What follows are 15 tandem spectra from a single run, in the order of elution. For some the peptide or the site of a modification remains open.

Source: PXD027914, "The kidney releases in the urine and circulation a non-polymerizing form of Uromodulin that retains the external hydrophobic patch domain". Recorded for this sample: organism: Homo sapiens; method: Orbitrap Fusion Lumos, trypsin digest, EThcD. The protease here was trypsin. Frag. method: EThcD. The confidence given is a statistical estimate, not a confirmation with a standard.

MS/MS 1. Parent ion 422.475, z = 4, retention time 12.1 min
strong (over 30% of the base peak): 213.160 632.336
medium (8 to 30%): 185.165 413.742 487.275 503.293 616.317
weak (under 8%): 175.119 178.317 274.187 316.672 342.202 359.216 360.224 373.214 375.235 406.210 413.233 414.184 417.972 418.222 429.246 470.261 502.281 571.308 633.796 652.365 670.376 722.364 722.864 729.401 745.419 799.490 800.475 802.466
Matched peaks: y1 at 175.12, b11+++ at 406.21, precursor-H2O++++ at 417.97, precursor-NH3++++ at 418.22, c9++ at 502.28, z13++ at 722.36, z13++ M+1 at 722.86
Best hit: RAEGTLKETETQAPR (prob. 0.45)
Precursor neutral mass: 1685.871 Da
Probable co-eluting peptide: VIEQTVR (2+), giving b2 at 213.16, y2 at 274.19, b3 at 342.20, y3 at 375.24, b4 at 470.26, y4 at 503.29, b5 at 571.31, y5 at 632.34, b6 at 670.38, y6 at 745.42

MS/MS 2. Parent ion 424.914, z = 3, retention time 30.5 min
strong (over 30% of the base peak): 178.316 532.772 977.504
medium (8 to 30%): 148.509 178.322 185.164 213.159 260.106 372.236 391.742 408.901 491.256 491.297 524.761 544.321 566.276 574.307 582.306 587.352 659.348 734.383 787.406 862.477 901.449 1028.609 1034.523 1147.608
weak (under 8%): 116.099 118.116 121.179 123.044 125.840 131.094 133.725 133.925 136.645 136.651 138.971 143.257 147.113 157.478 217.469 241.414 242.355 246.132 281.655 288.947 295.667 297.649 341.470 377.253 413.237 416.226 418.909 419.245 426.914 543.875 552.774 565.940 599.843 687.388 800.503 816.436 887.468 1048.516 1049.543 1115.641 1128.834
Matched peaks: z2 at 246.13, y5++ at 295.67, b7++ at 391.74, precursor-H2O+++ at 418.91, precursor-H2O+++ M+1 at 419.25, y4 at 491.26, z5 at 574.31, c5 at 587.35, z6 at 687.39, z7 at 816.44, z8 at 887.47, c9 at 1028.61, c10 at 1115.64
Best hit: QKIAELVTQSR (prob. 0.90)
PTMs: none
Molecular formula: C54H97N17O18
Bonds covered: 7 of 10
Precursor neutral mass: 1271.720 Da
Order taken from the database: Q1-I3, T8-Q9

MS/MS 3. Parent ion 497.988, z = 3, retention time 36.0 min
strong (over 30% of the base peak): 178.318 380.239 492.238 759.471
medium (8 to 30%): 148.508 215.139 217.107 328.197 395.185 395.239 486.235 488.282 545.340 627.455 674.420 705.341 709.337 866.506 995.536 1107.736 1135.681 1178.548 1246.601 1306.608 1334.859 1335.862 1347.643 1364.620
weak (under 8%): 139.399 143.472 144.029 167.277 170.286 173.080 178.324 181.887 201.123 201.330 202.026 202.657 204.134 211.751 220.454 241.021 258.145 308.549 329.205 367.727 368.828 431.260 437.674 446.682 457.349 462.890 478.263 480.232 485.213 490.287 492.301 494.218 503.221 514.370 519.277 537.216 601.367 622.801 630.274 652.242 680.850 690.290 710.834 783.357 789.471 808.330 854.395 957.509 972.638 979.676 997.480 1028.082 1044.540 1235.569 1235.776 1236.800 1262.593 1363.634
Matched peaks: c4 at 457.35, c5 at 514.37, c6 at 627.46, z12++ at 674.42, z7 at 866.51, c9 at 979.68, c10 at 1107.74, z10 at 1135.68, c12 at 1334.86, c12 M+1 at 1335.86
Best hit: KIVVGLRPVQQVR (prob. 0.90)
PTMs: none
Molecular formula: C67H122N22O16
Bonds covered: 8 of 12
Precursor neutral mass: 1490.942 Da
Order taken from the database: I2-V3, R7-V9, Q11-V12

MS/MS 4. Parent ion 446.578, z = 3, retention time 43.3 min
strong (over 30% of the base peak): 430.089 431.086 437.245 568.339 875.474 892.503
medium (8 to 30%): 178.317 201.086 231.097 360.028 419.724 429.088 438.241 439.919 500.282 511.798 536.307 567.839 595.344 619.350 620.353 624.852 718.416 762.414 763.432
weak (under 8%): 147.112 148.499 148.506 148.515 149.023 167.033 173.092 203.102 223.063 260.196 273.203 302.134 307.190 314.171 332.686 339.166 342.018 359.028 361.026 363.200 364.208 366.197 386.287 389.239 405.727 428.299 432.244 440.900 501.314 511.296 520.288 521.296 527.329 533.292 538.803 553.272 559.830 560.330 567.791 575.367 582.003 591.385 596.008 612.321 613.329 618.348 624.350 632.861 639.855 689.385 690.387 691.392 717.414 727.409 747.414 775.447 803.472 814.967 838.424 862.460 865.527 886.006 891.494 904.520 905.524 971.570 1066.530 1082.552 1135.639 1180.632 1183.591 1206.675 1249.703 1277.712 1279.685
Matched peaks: c2 at 273.20, y6++ at 363.20, c6++ at 364.21, c3 at 386.29, b7++ at 419.72, precursor-NH3+++ at 440.90, y4 at 500.28, c4 at 501.31, z5 at 612.32, b5 at 613.33, c6 at 727.41, z7 at 838.42, z9 at 1066.53, y9 at 1082.55, c10 at 1180.63
Best hit: VRLDEPQPDLR (prob. 0.90)
PTMs: none
Molecular formula: C57H96N18O19
Bonds covered: 7 of 10
Precursor neutral mass: 1336.712 Da
Order taken from the database: V1-R2, P8-L10

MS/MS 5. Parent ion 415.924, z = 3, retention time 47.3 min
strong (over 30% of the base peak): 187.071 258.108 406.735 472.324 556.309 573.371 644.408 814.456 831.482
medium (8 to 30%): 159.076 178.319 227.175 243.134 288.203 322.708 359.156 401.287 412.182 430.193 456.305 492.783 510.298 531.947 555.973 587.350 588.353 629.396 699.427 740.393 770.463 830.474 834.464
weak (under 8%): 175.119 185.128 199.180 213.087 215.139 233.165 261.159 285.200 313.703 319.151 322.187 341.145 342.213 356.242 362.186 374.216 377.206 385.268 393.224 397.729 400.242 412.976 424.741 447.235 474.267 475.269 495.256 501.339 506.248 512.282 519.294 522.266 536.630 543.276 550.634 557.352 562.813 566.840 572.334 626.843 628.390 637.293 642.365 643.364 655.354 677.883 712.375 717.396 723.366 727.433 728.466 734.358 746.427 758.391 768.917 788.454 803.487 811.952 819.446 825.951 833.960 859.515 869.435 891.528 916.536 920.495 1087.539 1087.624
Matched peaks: a2 at 199.18, b2 at 227.18, z3 at 356.24, c5 at 501.34, y9++ at 510.30, y10++ at 566.84, c6-H at 628.39, c6 at 629.40, c7 at 728.47, z6 at 746.43, z7 at 859.52, c8 at 891.53, z8 at 916.54
Best hit: IISGLQVYKPK (prob. 0.90)
PTMs: none
Molecular formula: C59H100N14O15
Bonds covered: 8 of 10
Precursor neutral mass: 1244.750 Da
Order taken from the database: K9-K11
Probable co-eluting peptide: KGPPDLDEAFR (3+), giving y1 at 175.12, y2 at 322.19, y3 at 393.22, b5 at 495.26, y4 at 522.27, y5 at 637.29, b7 at 723.37

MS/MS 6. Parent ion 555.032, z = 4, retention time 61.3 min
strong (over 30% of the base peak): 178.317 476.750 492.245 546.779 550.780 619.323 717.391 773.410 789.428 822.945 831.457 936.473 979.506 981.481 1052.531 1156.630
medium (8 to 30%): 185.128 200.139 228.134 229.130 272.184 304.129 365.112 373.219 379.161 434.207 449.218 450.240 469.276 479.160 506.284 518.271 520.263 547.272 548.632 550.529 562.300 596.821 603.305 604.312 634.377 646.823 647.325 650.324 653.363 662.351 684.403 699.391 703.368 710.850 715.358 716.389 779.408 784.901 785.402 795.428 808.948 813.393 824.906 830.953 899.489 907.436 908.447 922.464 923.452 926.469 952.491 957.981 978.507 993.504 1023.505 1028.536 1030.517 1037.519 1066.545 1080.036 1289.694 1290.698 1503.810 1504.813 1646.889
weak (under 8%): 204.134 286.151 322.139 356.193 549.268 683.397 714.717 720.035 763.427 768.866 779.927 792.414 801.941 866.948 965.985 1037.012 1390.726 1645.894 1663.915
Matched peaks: y2-H2O at 286.15, z8++ at 450.24, y9-NH3++ at 518.27, precursor-H2O++++ at 550.53, precursor-NH3++++ at 550.78, z11++ at 646.82, z11++ M+1 at 647.33, c7 at 650.32, z6 at 683.40, z6+H at 684.40, z12++ at 703.37, c13++ at 710.85, z13++ at 784.90, z13++ M+1 at 785.40, c8 at 813.39, c15++ at 824.91, z16++ at 922.46, c9 at 926.47, z17++ at 957.98, y17++ at 965.99, z18++ at 993.50, c19++ at 1030.52, z19++ at 1037.01, b10 at 1037.52, y9 at 1052.53
Best hit: QSAAFAGYLQQHTDLKPGER (prob. 0.90)
PTMs: none
Molecular formula: C97H149N29O31
Bonds covered: 14 of 19
Precursor neutral mass: 2216.099 Da
Order taken from the database: F5-G7, K16-E19
Probable co-eluting peptide: ASYGIGLNMGK (2+), giving y2 at 204.13, b3 at 322.14, b4 at 379.16, y4 at 449.22, b5 at 492.25, b6 at 549.27, y5 at 562.30, y6 at 619.32, b7 at 662.35, y8 at 789.43, b9 at 907.44, y9 at 952.49

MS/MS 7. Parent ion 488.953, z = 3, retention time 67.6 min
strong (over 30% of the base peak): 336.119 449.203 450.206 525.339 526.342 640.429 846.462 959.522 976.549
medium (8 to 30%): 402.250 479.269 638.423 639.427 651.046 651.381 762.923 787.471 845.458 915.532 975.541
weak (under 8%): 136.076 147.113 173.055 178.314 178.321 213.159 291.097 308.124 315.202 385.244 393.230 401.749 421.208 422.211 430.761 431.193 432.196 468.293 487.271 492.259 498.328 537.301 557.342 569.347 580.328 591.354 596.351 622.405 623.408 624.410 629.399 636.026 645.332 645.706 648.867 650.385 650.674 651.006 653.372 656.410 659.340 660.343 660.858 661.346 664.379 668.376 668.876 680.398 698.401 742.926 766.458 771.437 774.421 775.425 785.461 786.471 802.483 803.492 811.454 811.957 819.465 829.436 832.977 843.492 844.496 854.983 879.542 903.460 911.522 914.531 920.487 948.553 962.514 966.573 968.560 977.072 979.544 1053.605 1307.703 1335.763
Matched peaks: y1 at 147.11, b7++ at 393.23, c7++ at 401.75, z6 at 664.38, c12++ at 668.38, c12++ M+1 at 668.88, y6 at 680.40, b7 at 785.46, c7 at 802.48, z9 at 979.54, c12 at 1335.76
Best hit: LRAETTLFIVSSK (prob. 0.30) / IRAETTLFIVSSK (prob. 0.30)
Precursor neutral mass: 1463.837 Da

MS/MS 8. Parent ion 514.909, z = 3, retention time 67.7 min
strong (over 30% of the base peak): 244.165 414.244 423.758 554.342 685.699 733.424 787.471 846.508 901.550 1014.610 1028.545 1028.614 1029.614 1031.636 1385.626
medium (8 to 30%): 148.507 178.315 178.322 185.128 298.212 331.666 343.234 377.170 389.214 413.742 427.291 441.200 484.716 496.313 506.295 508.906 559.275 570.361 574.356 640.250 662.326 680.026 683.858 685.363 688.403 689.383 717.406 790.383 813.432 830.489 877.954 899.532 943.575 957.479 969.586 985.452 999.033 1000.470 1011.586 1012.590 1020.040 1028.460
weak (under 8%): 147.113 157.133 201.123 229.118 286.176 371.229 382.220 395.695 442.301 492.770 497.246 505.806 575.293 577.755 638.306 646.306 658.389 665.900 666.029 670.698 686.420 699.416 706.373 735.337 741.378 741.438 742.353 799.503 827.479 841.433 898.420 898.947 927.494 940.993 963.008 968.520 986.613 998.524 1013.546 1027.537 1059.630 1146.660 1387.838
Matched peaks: y5++ at 331.67, b6++ at 377.17, c3 at 382.22, y3 at 389.21, y6++ at 395.70, b7++ at 441.20, b8++ at 484.72, c4 at 497.25, precursor-H2O+++ at 508.91, z4 at 559.28, y4 at 575.29, b9++ at 577.76, b5 at 640.25, z5 at 646.31, y5 at 662.33, y6 at 790.38, c7 at 898.42, c8 at 985.45, c11 at 1385.63
Best hit: HNIDC[+57.0215]IQSWVDR (prob. 0.99)
PTMs: carbamidomethylation on C5
Molecular formula: C65H99N21O21S
Bonds covered: 8 of 11
Precursor neutral mass: 1541.705 Da
Order taken from the database: H1-I3, V10-D11
Probable co-eluting peptide: ALLYQVVPK (2+), giving y1 at 147.11, b2 at 185.13, y2 at 244.17, b3 at 298.21, y3 at 343.23, y4 at 442.30, y5 at 570.36, b6 at 688.40, y6 at 733.42, b7 at 787.47, y7 at 846.51

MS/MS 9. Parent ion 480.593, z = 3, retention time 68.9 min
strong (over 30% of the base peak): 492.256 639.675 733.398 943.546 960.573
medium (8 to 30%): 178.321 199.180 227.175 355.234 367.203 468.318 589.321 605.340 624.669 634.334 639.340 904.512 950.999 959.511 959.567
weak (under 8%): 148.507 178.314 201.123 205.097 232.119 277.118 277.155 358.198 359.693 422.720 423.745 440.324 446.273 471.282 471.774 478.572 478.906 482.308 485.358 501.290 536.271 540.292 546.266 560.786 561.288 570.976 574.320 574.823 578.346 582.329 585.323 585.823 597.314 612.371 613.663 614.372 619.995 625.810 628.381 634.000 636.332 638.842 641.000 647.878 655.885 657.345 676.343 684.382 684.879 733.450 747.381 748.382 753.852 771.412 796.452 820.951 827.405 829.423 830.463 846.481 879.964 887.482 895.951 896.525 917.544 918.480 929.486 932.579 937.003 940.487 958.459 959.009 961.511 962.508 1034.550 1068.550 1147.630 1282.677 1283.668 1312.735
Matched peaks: b2 at 277.12, y4 at 446.27, z5 at 501.29, c4 at 536.27, z11++ at 574.32, z11++ M+1 at 574.82, y11++ at 582.33, z6 at 614.37, z12++ at 638.84, c7 at 827.41, c8 at 940.49, z10 at 1034.55, c10 at 1068.55, z11 at 1147.63, c12 at 1282.68
Best hit: FELEHPGIAGTLR (prob. 0.90)
PTMs: none
Molecular formula: C65H102N18O19
Bonds covered: 9 of 12
Precursor neutral mass: 1438.757 Da
Order taken from the database: H5-G7, T11-L12
Probable co-eluting peptide: LLQLPGYR (2+), giving b2 at 227.18, b3 at 355.23, b4 at 468.32, y4 at 492.26, y5 at 605.34, y6 at 733.40, y7 at 846.48

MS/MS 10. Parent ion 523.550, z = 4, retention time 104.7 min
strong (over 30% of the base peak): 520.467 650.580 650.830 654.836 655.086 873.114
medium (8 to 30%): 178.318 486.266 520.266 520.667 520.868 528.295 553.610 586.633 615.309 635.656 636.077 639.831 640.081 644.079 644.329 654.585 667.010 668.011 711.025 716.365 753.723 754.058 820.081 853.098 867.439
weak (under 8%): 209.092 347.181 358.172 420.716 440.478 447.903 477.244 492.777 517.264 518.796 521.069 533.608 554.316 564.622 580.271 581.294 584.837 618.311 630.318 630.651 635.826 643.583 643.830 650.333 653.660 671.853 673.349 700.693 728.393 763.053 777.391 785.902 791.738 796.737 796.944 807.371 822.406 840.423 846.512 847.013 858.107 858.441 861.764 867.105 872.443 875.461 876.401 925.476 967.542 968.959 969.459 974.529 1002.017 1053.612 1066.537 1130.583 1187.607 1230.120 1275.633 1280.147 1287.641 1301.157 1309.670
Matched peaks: y9++ at 492.78, b9++ at 518.80, y10++ at 528.30, b10++ at 554.32, y11++ at 584.84, c15++ at 796.94, z16++ at 846.51, z16++ M+1 at 847.01, c18++ at 967.54, c9 at 1053.61
Best hit: MDHLVLTIIAADKPGLVER (prob. 0.90)
PTMs: none
Molecular formula: C93H159N25O27S
Bonds covered: 6 of 18
Precursor neutral mass: 2090.171 Da
Order taken from the database: M1-H3, L4-I8, A11-G15, L16-E18

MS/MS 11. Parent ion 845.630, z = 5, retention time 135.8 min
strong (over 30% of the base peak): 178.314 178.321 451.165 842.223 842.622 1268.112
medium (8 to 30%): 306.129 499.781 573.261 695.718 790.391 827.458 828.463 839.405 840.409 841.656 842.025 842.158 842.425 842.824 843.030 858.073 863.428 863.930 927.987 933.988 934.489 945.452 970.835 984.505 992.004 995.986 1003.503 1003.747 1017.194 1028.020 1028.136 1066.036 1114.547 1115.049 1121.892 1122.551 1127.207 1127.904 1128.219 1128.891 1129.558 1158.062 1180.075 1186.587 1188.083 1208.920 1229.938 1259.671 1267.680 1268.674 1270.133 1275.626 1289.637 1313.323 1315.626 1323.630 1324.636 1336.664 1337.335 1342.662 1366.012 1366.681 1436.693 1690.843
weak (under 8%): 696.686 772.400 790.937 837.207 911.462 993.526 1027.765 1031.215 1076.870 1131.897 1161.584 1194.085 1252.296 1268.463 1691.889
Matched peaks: z9++ at 499.78, z15++ at 790.94, y16++ at 827.46, precursor-H2O^5 at 842.03, precursor-NH3^5 at 842.22, precursor-NH3^5 M+1 at 842.43, precursor-NH3^5 M+2 at 842.62, precursor-NH3^5 M+3 at 842.82, c18++ at 933.99, c10 at 934.49, z27+++ at 970.84, z19++ at 984.51, z21++ at 1122.55, c21++ at 1129.56, z22++ at 1180.08, c22++ at 1186.59, y22++ at 1188.08, c13 at 1315.63, c38+++ at 1336.66, y38+++ at 1337.34, c27++ at 1436.69
Best hit: TIAGEIGSSTM[+15.9949]PHKVNPIDFENSEGNLGIANALFQHLASK (prob. 0.90)
PTMs: oxidation on M11
Molecular formula: C184H291N51O61S
Bonds covered: 12 of 39
Precursor neutral mass: 4223.114 Da
Order taken from the database: T1-I2, A3-T10, M11-H13, K14-I18, F20-E21, S23-E24, N26-L27, G28-N31, A32-A38, S39-K40

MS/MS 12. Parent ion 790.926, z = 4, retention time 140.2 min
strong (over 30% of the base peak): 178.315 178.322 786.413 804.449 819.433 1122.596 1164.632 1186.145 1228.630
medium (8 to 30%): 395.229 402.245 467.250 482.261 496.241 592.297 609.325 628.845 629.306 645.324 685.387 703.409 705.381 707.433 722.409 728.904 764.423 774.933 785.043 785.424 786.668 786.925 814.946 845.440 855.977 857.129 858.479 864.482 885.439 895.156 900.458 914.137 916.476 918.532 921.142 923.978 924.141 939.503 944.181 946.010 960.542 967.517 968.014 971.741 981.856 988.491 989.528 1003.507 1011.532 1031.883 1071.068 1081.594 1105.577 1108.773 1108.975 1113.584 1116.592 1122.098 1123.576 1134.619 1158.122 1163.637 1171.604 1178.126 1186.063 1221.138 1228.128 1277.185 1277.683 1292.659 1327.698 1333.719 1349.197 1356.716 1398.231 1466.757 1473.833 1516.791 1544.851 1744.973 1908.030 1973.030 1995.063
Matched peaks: c4 at 496.24, b5 at 592.30, c5 at 609.33, b6 at 705.38, z6 at 707.43, c6 at 722.41, y14++ at 774.93, y21+++ at 786.41, precursor-NH3++++ at 786.67, precursor-NH3++++ M+1 at 786.93, b7 at 804.45, y22+++ at 819.43, y23+++ at 857.13, c8 at 918.53, z18++ at 967.52, z18++ M+1 at 968.01, c9 at 1081.59, c22++ at 1228.13, c22++ M+1 at 1228.63, z23++ at 1277.19, z23++ M+1 at 1277.68, z24++ at 1333.72, c12 at 1356.72, c25++ at 1398.23, c26++ at 1466.76
Best hit: TTEFLLVPYFGAC[+57.0215]IHVPPPPSNQIVHVK (prob. 0.90)
PTMs: carbamidomethylation on C13
Molecular formula: C149H226N36O38S
Bonds covered: 12 of 27
Precursor neutral mass: 3159.675 Da
Order taken from the database: T1-F4, G11-A12, C13-I14, H15-N22, Q23-V25, V27-K28
Probable co-eluting peptide: KQQSLTLTENLLSATVYSFTK (3+), giving y3 at 395.23, y4 at 482.26, y5 at 645.32, y7 at 845.44, y8 at 916.48, y9 at 1003.51, y10 at 1116.59

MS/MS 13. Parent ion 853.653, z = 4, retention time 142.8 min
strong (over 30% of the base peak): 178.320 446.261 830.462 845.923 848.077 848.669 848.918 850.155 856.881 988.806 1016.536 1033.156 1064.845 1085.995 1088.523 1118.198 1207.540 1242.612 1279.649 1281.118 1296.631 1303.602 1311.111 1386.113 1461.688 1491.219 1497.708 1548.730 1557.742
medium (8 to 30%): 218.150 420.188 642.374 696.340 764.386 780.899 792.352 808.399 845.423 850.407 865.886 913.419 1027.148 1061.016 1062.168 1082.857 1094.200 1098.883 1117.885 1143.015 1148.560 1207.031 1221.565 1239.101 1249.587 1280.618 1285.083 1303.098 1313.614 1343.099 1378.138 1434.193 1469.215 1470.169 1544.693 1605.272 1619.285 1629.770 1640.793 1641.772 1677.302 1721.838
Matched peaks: c3 at 420.19, z6 at 642.37, z12++ at 696.34, c7 at 808.40, z19++ at 1086.00, c21++ at 1207.03, c21++ M+1 at 1207.54, z22++ at 1221.57, c11 at 1242.61, c22++ at 1285.08, z23++ at 1303.10, z23++ M+1 at 1303.60, y23++ at 1311.11, c24++ at 1386.11, z26++ at 1461.69, c26++ at 1470.17
Best hit: WSEALFGYTIGHPDDDLSFDERDSAPFVPK (prob. 0.90)
PTMs: none
Molecular formula: C156H219N37O50
Bonds covered: 10 of 29
Precursor neutral mass: 3410.583 Da
Order taken from the database: W1-E3, L5-G7, T9-G11, H12-S18, F19-E21, D23-S24, A25-P26, F27-K30

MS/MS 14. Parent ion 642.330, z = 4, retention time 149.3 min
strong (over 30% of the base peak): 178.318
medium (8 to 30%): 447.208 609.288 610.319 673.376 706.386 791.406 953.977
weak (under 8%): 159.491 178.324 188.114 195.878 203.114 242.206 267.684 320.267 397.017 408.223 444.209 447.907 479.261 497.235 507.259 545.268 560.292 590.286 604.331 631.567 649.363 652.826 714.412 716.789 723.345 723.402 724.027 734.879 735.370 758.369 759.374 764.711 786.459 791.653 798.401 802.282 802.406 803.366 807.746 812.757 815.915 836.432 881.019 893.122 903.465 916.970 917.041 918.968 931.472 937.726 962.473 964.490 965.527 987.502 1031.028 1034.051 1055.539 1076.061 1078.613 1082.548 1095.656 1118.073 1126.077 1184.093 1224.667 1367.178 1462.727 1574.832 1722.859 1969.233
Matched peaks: c5 at 507.26, c7 at 735.37, c14++ at 759.37, b8-CH4SO at 791.41, b15-H2O++ at 798.40, c15++ at 815.92, z17++ at 916.97, z19++ at 1031.03, y21++ at 1118.07, c21++ at 1126.08
Best hit: AM[+15.9949]LGTLDHGQVFDVLHALIEGDAK (prob. 0.85)
PTMs: oxidation on M2
Molecular formula: C113H180N30O36S
Bonds covered: 6 of 23
Precursor neutral mass: 2565.291 Da
Order taken from the database: A1-L3, G4-T5, L6-D7, H8-V14, H16-G21, D22-K24

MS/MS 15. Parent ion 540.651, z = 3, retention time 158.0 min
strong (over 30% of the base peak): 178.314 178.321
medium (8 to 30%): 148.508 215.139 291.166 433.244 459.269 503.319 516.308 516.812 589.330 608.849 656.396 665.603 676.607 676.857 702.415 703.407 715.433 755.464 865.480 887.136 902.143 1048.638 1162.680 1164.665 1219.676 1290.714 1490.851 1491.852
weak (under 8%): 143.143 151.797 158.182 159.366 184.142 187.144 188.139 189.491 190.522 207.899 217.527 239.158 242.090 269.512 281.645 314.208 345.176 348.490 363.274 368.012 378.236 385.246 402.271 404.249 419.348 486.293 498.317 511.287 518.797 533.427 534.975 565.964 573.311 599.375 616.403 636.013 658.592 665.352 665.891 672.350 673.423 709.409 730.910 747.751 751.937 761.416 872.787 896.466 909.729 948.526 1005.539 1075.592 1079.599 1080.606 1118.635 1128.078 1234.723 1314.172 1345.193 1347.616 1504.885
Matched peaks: a2 at 187.14, b2 at 215.14, y3 at 291.17, b3 at 314.21, b4 at 385.25, c4 at 402.27, y4 at 404.25, y8++ at 433.24, z5 at 459.27, b5 at 486.29, c5 at 503.32, y10++ at 511.29, precursor-NH3+++ at 534.98, z6 at 573.31, y6 at 589.33, b6 at 599.38, c6 at 616.40, b7 at 656.40, c7 at 673.42, y7 at 702.42, y14++ at 703.41, z15++ at 751.94, b8 at 755.46, y8 at 865.48, z9 at 948.53, z10 at 1005.54, c10 at 1048.64, z11 at 1118.64, c11 at 1162.68, z12 at 1219.68, z13 at 1290.71, c15 at 1490.85, c15 M+1 at 1491.85
Best hit: TLVATLGVYLNALSGK (prob. 0.99)
PTMs: none
Molecular formula: C74H126N18O22
Bonds covered: 14 of 15
Precursor neutral mass: 1618.931 Da
Order taken from the database: S14-G15